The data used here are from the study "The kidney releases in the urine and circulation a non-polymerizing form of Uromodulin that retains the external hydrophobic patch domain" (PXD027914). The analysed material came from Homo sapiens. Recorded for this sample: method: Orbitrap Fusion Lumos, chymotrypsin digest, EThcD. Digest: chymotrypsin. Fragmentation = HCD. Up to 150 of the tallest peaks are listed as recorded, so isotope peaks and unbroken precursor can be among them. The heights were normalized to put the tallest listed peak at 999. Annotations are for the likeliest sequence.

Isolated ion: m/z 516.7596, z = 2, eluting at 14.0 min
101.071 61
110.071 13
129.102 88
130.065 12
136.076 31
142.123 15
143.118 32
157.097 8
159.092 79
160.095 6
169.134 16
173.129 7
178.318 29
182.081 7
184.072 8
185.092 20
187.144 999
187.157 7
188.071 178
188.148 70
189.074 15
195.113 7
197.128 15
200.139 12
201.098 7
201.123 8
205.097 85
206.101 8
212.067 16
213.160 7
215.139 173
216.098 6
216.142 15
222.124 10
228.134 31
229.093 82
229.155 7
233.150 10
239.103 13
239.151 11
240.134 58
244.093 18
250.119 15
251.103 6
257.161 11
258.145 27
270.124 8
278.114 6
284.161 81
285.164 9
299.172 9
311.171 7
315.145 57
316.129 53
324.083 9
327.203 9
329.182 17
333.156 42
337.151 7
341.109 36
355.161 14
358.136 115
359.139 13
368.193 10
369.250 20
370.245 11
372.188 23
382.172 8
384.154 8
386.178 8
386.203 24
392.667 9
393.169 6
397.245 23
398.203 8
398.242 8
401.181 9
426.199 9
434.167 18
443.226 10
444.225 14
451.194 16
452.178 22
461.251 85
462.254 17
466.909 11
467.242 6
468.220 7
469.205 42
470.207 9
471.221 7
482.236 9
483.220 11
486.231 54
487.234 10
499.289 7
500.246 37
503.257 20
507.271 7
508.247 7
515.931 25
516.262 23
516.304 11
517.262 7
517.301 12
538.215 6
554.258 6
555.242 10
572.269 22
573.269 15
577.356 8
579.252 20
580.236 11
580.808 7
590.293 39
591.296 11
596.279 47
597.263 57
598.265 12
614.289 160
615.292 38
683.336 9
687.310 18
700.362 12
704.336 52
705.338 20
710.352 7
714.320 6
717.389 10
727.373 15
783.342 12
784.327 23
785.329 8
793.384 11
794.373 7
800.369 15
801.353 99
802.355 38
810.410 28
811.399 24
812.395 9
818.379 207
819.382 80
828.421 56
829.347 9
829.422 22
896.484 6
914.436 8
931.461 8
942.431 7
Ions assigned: y1 +W 205.097, y2 +Q 333.156, y3 +K 461.251, y4 +E 590.293, y5 +N 704.336, y6 +N 818.379, y7 +L 931.461, b2 +TL 215.139, b3 +N 329.182, b4 +N 443.226, b5 +E 572.269, b6 +K 700.362, b7 +Q 828.421, y2-H2O 315.145, y2-NH3 316.129, y3-NH3 444.225, y5-NH3 687.310, y6-H2O 800.369, y6-NH3 801.353, y6-NH3++ 401.181, y7-NH3 914.436, b2-H2O 197.128, b3-H2O 311.171, b4-NH3 426.199, b5-H2O 554.258, b5-NH3 555.242, b6-NH3 683.336, b7-H2O 810.410, b7-NH3 811.399, a2 187.144, p-NH3++ 508.247, internal LN-CO 200.139, internal NN-CO 201.098, internal NE-CO 216.098, internal LN 228.134, internal NN 229.093, internal EK-H2O 240.134, internal NE 244.093, internal KQ 257.161, internal EK 258.145, internal NNE 358.136, internal EKQ-H2O 368.193, internal NEK 372.188, internal EKQ 386.203, internal LNNE 471.221, internal NNEK 486.231, internal NEKQ 500.246, imm Q 101.071, imm W 159.092, imm W isotope 160.095, a2 isotope 188.148, y1 isotope 206.101, b2 isotope 216.142, internal NNE isotope 359.139, y3 isotope 462.254, internal NNEK isotope 487.234, b5 isotope 573.269, y4 isotope 591.296, y5 isotope 705.338, y6-NH3 isotope 802.355, b7-NH3 isotope 812.395, y6 isotope 819.382, b7 isotope 829.422
Sequence: TLNNEKQW
Confidence: 0.99
PTMs: none; Monoisotopic mass: 1031.5036 Da; Precursor mass error: +1.0 ppm; Backbone bonds with an ion: 7 of 7; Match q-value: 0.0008; Order not shown by the fragments: none